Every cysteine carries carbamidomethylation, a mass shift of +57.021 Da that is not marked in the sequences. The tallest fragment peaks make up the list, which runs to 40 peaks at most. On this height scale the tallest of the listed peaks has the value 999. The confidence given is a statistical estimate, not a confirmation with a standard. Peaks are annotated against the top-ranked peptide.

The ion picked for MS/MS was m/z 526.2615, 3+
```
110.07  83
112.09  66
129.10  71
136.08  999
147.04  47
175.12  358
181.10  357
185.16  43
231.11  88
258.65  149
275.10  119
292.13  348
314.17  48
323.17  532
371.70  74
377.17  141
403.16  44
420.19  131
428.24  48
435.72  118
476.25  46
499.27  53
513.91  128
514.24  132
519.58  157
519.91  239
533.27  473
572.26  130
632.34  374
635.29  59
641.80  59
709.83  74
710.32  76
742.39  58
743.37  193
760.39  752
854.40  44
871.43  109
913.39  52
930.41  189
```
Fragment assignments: 760.39 = y14²⁺, 420.19 = b4, 129.10 = y1-H2O, 403.16 = b4-NH3, 136.08 = Imm-Y
Shortlist:
1) GAQYNTGNLPQGQTK (60%)
Neutral mass: 1575.763 Da

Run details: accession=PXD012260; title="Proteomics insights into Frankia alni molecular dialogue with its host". The analysed material came from Frankia alni ACN14a. The proteins had been digested by trypsin. The spectra were recorded on Q Exactive.